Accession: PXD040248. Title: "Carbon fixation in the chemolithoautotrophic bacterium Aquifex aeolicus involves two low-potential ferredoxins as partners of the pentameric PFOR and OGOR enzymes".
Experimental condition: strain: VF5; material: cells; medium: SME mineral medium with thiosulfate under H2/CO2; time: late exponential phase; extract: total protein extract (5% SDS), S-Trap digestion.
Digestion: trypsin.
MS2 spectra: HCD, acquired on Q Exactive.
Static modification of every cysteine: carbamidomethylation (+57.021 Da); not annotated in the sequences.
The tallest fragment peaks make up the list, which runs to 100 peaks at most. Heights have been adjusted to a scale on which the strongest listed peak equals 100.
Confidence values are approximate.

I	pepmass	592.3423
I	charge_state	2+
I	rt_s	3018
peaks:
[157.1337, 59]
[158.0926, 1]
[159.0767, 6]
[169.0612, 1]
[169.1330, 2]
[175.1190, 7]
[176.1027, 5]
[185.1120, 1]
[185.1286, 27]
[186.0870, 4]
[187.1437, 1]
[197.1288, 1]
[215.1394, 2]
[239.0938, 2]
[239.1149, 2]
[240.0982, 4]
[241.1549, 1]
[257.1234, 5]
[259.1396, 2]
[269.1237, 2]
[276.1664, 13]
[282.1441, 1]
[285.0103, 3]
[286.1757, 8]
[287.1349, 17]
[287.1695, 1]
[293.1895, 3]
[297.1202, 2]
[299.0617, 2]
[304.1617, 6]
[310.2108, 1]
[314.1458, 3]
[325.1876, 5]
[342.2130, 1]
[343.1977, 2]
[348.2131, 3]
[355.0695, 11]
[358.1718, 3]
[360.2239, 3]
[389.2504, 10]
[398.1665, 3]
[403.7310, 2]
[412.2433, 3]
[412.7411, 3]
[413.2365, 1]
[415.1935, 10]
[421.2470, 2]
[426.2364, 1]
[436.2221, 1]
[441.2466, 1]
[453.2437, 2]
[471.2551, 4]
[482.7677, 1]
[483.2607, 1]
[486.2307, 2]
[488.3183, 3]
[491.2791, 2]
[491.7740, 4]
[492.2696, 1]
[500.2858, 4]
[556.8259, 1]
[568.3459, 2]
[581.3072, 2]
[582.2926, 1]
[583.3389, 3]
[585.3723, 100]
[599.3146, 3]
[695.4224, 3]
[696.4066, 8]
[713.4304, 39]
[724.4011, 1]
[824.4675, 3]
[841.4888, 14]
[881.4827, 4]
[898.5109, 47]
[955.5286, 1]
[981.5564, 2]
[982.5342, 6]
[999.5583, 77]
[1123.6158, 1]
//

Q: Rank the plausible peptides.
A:
  AITGQQPVITR [firm, 99%]

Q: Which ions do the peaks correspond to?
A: a2 (157.1337) | y1-NH3 (158.0926) | internal TG (159.0767) | internal PV-CO (169.1330) | y1 (175.1190) | b2 (185.1286) | internal GQ (186.0870) | internal IT-CO (187.1437) | internal PV (197.1288) | internal IT (215.1394) | internal QQ (257.1234) | y2-NH3 (259.1396) | internal TGQ-H2O (269.1237) | y2 (276.1664) | b3 (286.1757) | internal TGQ (287.1349) | y5²⁺ (293.1895) | internal PVI (310.2108) | internal GQQ (314.1458) | b4-H2O (325.1876) | b4 (343.1977) | y6-H2O²⁺ (348.2131) | y3 (389.2504) | y7-H2O²⁺ (412.2433) | internal TGQQ (415.1935) | y7²⁺ (421.2470) | y8-NH3²⁺ (441.2466) | b5-H2O (453.2437) | b5 (471.2551) | y4 (488.3183) | y9-H2O²⁺ (491.2791) | y9-NH3²⁺ (491.7740) | y9²⁺ (500.2858) | y10²⁺ (556.8259) | y5-NH3 (568.3459) | b6-H2O (581.3072) | b6-NH3 (582.2926) | precursor-H2O²⁺ (583.3389) | y5 (585.3723) | b6 (599.3146) | y6-H2O (695.4224) | y6-NH3 (696.4066) | y6 (713.4304) | y7-NH3 (824.4675) | y7 (841.4888) | y8-NH3 (881.4827) | y8 (898.5109) | y9-H2O (981.5564) | y9-NH3 (982.5342) | y9 (999.5583)

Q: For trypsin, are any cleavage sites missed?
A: Count: 0.

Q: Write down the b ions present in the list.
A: b2, b3, b4, b5 and b6.

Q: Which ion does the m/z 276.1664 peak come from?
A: The identity of the m/z 276.1664 peak is y2: the last 2 residues (TR), charge 1+.

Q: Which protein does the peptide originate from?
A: Large ribosomal subunit protein uL5 (rplE, O67568), residues 67 to 77.